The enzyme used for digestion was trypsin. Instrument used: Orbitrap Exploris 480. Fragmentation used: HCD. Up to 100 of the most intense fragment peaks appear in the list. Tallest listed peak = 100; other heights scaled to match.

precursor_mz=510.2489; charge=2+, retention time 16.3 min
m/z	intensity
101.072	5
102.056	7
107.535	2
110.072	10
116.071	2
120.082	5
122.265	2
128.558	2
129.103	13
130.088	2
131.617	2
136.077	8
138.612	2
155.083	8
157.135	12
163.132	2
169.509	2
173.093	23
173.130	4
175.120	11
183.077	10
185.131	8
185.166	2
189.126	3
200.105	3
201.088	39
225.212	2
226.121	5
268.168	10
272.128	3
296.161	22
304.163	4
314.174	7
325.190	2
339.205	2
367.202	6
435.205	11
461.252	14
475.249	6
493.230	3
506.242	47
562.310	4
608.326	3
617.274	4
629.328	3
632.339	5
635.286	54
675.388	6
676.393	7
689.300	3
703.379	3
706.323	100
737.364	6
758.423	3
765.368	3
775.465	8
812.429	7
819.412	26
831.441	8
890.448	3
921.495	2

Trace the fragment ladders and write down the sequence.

The precursor ion at m/z 510.2489 carries charge 2+, so its neutral mass is 1018.483 Da.

Reading from the C-terminal end, the y series starts at water plus a proton (19.018):
y1 175.120: +156.102 = R
y2 304.163: +129.043 = E
y3 435.205: +131.042 = M
y4 506.242: +71.037 = A
y5 635.286: +129.044 = E
y6 706.323: +71.037 = A
y7 819.412: +113.089 = L/I
y8 890.448: +71.036 = A
From the last y ion to the whole peptide (MH+): 129.04 = E

The b ladder begins at 1.007 (a proton) and is read from the N-terminus:
b2 201.088: +200.081 = maybe A + E, or C + P; order not shown
b3 314.174: +113.086 = L/I

We match the spectrum to EAIAEAMER, calculated mass 1018.475 Da. Telling L from I takes more than these masses.

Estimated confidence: 0.99
Matched peaks: 175.120 = y1 | 304.163 = y2 | 435.205 = y3 | 506.242 = y4 | 635.286 = y5 | 706.323 = y6 | 819.412 = y7 | 890.448 = y8 | 201.088 = b2 | 314.174 = b3 | 617.274 = y5-H2O | 689.300 = y6-NH3 | 183.077 = b2-H2O | 296.161 = b3-H2O | 367.202 = b4-H2O | 102.056 = a1 | 173.093 = a2 | 157.135 = AI-CO internal | 185.131 = AI internal | 272.128 = AEA internal